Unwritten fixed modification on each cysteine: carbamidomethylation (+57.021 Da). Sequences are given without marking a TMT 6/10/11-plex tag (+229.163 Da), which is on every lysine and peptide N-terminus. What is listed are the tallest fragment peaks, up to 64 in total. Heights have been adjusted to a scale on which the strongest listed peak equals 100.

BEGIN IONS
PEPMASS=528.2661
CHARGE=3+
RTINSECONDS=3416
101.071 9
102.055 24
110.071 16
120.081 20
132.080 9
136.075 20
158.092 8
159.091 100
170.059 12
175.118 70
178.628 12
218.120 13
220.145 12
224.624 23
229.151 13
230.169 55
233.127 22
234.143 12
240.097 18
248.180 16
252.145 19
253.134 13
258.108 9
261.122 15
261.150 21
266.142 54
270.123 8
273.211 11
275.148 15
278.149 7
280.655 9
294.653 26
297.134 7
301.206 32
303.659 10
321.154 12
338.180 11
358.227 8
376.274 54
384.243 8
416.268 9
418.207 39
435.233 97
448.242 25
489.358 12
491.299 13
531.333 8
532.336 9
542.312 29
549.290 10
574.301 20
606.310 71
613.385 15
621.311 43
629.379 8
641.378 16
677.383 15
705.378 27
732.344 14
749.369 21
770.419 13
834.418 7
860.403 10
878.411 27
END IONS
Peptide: AM(ox)TGVEQWPYR
Assignment confidence: 99%
Modified residues: oxidation on M2
Matched intensity: 65%
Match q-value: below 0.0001
From protein: T-complex protein 1 subunit gamma (Cct3, P80318)
Location: 428-438
Protein's organism: Mus musculus
Precursor neutral mass: 1581.776 Da
Residues the ladder does not order: none
Fragment matches: 101.071 imm Q, 102.055 imm E, 136.075 imm Y, 158.092 y1-NH3, 159.091 imm W, 175.118 y1, 218.120 y3++, 230.169 whole tag, 233.127 int. PY-CO, 240.097 int. EQ-H2O, 258.108 int. EQ, 261.122 int. PY, 273.211 a1, 301.206 b1, 321.154 y2-NH3, 338.180 y2, 384.243 b2-CH4SO, 418.207 y3-NH3, 435.233 y3, 448.242 b2, 542.312 b4-CH4SO, 549.290 b3, 606.310 b4, 621.311 y4, 641.378 b5-CH4SO, 677.383 a5, 705.378 b5, 732.344 y5-NH3, 749.369 y5, 770.419 b6-CH4SO, 834.418 b6, 860.403 y6-H2O, 878.411 y6

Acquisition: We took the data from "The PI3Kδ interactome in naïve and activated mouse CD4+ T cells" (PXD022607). The sample was obtained from Mus musculus. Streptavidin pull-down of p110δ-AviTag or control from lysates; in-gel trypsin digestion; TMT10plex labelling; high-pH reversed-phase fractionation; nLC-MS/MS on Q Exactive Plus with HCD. Sample details: material: CD4+ T cell blasts; extract: streptavidin affinity purification; mixed: p110δ-AviTag vs control pull-down, unstimulated vs TCR-stimulated. The protein sample was treated with trypsin for digestion. Precursors were fragmented using HCD; instrument: Q Exactive Plus.